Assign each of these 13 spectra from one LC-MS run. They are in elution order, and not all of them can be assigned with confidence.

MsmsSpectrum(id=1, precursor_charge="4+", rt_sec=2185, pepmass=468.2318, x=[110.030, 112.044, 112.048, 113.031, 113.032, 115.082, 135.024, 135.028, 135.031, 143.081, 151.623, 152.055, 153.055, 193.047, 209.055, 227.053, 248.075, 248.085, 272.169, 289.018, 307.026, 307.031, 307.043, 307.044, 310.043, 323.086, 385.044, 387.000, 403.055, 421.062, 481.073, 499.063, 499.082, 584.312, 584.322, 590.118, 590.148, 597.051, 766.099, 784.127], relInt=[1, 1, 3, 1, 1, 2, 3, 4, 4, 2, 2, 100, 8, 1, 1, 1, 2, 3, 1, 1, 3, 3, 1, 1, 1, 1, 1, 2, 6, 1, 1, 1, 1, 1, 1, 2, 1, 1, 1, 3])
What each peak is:
m/z 143.081: b2
m/z 272.169: y2
m/z 584.312: y5
Top hit: AAAAAAAGGHDRVS[Phospho]PTNPR 45%

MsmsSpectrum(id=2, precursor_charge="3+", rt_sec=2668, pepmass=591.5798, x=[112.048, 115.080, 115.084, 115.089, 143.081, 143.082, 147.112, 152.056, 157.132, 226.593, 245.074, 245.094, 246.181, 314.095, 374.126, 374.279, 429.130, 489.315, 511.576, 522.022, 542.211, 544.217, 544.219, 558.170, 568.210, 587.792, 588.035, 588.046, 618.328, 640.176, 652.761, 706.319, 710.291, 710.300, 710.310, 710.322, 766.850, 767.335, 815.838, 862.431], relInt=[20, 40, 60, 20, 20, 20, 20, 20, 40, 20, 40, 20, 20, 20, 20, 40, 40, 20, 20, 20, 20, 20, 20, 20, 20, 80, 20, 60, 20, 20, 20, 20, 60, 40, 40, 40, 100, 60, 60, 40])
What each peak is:
m/z 115.080: y2-NH3²⁺
m/z 143.081: b2
m/z 147.112: y1
m/z 246.181: y2
m/z 374.279: y3
m/z 544.219: y13³⁺
m/z 710.291: y12-H3PO4²⁺
m/z 815.838: y13²⁺
m/z 862.431: y7
Top hit: AALDS[Phospho]DEEDEEDKVK 90%

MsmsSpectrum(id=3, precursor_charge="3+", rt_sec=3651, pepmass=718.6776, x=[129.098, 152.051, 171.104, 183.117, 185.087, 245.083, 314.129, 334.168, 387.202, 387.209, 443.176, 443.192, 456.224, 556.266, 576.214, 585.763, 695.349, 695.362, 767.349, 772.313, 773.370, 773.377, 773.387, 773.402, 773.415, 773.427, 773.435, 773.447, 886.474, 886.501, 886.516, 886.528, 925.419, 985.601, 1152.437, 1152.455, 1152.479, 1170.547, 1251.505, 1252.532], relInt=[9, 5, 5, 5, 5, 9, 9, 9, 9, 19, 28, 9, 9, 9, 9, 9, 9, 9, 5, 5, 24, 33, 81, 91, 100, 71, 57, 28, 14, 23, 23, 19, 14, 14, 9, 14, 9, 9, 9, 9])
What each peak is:
m/z 387.209: y7²⁺
m/z 443.176: int PTDE
m/z 456.224: b4-NH3
m/z 576.214: b10-H2O²⁺
m/z 585.763: b11-H3PO4²⁺
m/z 773.402: y7
m/z 886.501: y8
m/z 1152.437: b10-NH3
m/z 1170.547: b11-H3PO4
m/z 1251.505: b11-NH3
Top hit: QTSRAS[Phospho]VDDEVLPTDEIAK 35%; else QTS[Phospho]RASVDDEVLPTDEIAK 15%; else QT[Phospho]SRASVDDEVLPTDEIAK 10%

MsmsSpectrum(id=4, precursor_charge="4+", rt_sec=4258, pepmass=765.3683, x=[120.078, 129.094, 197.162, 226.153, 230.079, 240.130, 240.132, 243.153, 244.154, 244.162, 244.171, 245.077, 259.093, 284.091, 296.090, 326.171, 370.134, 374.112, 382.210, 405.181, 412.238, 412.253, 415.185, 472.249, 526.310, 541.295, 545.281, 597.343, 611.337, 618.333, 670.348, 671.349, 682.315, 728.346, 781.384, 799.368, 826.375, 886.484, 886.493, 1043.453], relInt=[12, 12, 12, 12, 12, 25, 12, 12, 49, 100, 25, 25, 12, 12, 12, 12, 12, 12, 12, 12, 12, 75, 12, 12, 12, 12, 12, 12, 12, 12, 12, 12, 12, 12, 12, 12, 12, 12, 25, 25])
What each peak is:
m/z 120.078: F immonium
m/z 226.153: y2-H2O
m/z 240.132: int PAA
m/z 244.162: y2
m/z 245.077: int ED
m/z 259.093: int EE
m/z 326.171: b8-NH3²⁺
m/z 412.253: y4
m/z 541.295: y5
m/z 597.343: b7
m/z 670.348: y6
m/z 781.384: y7-H2O
m/z 799.368: y7
m/z 886.484: b10
m/z 1043.453: y9
Top hit: AAKPAASAFALLGEDGGDDEEDEEEEPAPK 90%

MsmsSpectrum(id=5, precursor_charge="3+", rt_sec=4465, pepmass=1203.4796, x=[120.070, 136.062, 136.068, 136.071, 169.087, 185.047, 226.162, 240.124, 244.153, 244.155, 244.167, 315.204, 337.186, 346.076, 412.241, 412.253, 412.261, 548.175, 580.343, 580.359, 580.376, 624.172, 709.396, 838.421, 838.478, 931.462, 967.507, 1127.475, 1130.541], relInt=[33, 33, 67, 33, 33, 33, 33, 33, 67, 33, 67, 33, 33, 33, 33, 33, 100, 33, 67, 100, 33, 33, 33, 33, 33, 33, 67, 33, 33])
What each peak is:
m/z 244.167: y2
m/z 315.204: y3
m/z 337.186: int PAPA
m/z 412.253: y4
m/z 580.343: y6
m/z 709.396: y7
m/z 838.421: y8
m/z 1130.541: y10
Top hit: GAFYDDDDLDDGYDDDYDDDYYEEEPAPAPK 60%

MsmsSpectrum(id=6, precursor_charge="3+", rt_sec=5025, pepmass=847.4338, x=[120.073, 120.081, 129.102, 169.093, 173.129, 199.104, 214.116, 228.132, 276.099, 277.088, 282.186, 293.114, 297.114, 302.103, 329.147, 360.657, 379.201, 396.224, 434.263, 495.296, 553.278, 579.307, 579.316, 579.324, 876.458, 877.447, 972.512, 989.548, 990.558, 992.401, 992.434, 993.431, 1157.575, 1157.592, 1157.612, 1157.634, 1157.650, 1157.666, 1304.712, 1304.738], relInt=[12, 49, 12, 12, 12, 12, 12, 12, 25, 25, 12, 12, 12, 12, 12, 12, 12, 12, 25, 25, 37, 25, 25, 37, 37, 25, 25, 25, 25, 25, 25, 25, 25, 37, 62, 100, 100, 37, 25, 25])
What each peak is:
m/z 120.081: F immonium
m/z 129.102: y1-H2O
m/z 329.147: int VND
m/z 396.224: int PAIN
m/z 434.263: y4
m/z 495.296: int PAINV
m/z 579.307: y11²⁺
m/z 876.458: y8
m/z 972.512: y9-NH3
m/z 992.401: b9-H2O
m/z 1157.612: y11
Top hit: LYEM[Oxidation]QANGSLLFPAINVNDSVTK 60%

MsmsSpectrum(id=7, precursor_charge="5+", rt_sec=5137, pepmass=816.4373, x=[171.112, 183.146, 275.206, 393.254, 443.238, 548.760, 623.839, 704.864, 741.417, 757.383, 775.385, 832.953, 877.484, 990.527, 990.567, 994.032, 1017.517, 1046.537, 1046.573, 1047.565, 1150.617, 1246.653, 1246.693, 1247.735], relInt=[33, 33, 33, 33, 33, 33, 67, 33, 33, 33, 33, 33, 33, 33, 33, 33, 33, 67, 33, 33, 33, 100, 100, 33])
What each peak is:
m/z 171.112: b2
m/z 275.206: y2
m/z 623.839: y11²⁺
m/z 775.385: b15²⁺
m/z 994.032: y18²⁺
m/z 1046.537: b21²⁺
m/z 1246.653: y11
Top hit: GLDM[Oxidation]KDVDVPVIGGHAGSTILPLLSQTTPPVTFTEAEKK 60%

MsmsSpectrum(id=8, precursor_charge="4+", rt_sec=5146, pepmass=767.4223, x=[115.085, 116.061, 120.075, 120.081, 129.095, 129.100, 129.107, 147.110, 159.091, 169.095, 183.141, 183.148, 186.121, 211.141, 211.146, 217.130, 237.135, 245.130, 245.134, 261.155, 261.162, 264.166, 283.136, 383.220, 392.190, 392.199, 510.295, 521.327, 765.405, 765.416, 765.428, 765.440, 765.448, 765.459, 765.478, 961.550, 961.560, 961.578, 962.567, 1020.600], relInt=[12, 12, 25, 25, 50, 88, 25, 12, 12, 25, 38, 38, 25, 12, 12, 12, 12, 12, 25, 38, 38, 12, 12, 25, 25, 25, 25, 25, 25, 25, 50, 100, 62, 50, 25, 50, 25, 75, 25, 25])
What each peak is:
m/z 120.081: F immonium
m/z 147.110: y1
m/z 169.095: b2-NH3
m/z 186.121: b2
m/z 261.155: y3
m/z 383.220: y7²⁺
m/z 392.199: int PFF
m/z 765.428: y7
m/z 961.550: y9
Top hit: GKPLLGEDGKPLPLTSHT[Phospho]LAPVPFFIGGK 25%; else GKPLLGEDGKPLPLTS[Phospho]HTLAPVPFFIGGK 20%; else GKPLLGEDGKPLPLT[Phospho]SHTLAPVPFFIGGK 15%

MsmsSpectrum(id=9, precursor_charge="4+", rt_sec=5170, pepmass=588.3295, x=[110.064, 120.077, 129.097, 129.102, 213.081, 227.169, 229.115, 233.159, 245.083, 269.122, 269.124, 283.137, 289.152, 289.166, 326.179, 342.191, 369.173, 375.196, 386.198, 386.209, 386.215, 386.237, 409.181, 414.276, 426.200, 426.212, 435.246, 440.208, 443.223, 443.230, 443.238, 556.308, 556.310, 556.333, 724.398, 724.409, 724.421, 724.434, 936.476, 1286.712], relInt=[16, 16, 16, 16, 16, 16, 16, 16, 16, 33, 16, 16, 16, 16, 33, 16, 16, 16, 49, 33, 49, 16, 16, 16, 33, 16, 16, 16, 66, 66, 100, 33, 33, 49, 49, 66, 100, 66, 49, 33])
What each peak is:
m/z 269.124: int GPGG
m/z 289.166: y3
m/z 375.196: b3
m/z 386.215: y4
m/z 426.212: y5-NH3
m/z 443.238: y5
m/z 556.310: y6
m/z 724.409: y8
m/z 936.476: y10
m/z 1286.712: b12
Top hit: LFNATAVEDLIVKPDPALGPGGR 90%

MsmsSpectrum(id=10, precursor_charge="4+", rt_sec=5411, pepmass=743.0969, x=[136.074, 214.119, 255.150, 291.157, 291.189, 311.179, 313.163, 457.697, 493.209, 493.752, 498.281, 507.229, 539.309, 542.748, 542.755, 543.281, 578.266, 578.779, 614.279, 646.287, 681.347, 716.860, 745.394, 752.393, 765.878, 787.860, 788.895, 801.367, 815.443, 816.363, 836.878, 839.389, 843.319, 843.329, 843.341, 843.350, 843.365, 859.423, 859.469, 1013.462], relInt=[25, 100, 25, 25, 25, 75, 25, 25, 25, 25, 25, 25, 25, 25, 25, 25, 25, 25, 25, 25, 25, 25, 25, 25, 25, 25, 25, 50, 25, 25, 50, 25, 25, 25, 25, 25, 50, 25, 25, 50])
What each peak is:
m/z 214.119: int AAA
m/z 313.163: b3-H3PO4
m/z 493.752: b10-H3PO4²⁺
m/z 507.229: b9²⁺
m/z 542.748: b10²⁺
m/z 578.266: b11²⁺
m/z 646.287: b6-H3PO4
m/z 801.367: y17²⁺
m/z 836.878: y18²⁺
m/z 843.341: b7
m/z 1013.462: b9
Top hit: SRS[Phospho]FADVVAAAAAAAAAATGDRTSNSGAGS[Phospho]K 20%; else S[Phospho]RSFADVVAAAAAAAAAATGDRTSNSGAGS[Phospho]K 15%

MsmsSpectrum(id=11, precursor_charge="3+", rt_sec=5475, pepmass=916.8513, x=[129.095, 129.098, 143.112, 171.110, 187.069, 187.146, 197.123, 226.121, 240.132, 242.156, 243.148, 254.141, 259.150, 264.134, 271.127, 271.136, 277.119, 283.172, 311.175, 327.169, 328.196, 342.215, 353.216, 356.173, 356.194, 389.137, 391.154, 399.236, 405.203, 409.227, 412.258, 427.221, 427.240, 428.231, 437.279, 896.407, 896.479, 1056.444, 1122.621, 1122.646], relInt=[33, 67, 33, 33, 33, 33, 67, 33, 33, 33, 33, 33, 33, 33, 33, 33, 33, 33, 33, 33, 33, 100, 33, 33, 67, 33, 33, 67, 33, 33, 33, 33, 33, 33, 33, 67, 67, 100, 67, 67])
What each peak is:
m/z 171.110: b2
m/z 356.173: y7²⁺
m/z 409.227: b6-H2O
m/z 1122.621: y11
Top hit: AVAGAGVLAGYDQLQVILLGKKYGSGEA 60%

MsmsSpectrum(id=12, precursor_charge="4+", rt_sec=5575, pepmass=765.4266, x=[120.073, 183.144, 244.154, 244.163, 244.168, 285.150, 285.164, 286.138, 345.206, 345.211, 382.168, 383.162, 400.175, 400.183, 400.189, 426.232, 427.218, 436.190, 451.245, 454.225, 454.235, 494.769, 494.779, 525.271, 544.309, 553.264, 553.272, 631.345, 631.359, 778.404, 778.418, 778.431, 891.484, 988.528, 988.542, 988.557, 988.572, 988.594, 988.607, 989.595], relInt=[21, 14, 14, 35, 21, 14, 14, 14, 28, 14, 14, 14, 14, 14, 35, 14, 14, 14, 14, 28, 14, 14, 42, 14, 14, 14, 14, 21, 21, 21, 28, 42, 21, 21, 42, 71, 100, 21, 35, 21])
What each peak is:
m/z 244.168: y2
m/z 286.138: int GLD
m/z 345.211: y3
m/z 382.168: b4-H2O
m/z 383.162: b4-NH3
m/z 400.183: b4
m/z 494.779: y9²⁺
m/z 544.309: y5
m/z 553.264: b6-NH3
m/z 631.345: y6
m/z 778.404: y7
m/z 891.484: y8
m/z 988.542: y9
Top hit: NGLDVASVDVPVVGGHAGVTILPLFSQATPK 90%

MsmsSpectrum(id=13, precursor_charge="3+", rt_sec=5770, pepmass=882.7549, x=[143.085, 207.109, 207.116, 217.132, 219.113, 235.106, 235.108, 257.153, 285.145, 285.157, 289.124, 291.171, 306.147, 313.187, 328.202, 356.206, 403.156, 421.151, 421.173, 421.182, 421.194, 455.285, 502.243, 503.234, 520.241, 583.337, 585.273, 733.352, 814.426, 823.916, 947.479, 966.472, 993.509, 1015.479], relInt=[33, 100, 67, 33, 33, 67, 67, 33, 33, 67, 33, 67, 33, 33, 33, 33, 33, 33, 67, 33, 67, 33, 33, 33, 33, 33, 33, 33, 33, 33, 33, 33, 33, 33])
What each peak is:
m/z 207.116: a2
m/z 235.108: b2
m/z 285.157: int AAAA
m/z 291.171: y3
m/z 306.147: b3
m/z 313.187: int VAAA
m/z 403.156: b4-H2O
m/z 421.173: b4
m/z 520.241: b5
Top hit: SFADVVAAAAAAAAAATGDRTSNS[Phospho]GAGSK 20%; else SFADVVAAAAAAAAAATGDRTS[Phospho]NSGAGSK 15%; else SFADVVAAAAAAAAAAT[Phospho]GDRTSNSGAGSK 10%; else SFADVVAAAAAAAAAATGDRT[Phospho]SNSGAGSK 10%

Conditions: Material from Chlamydomonas reinhardtii was analysed. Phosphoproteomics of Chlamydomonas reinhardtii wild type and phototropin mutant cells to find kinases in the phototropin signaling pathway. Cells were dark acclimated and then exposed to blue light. Enzyme: trypsin. The instrument in this experiment was TripleTOF 5600.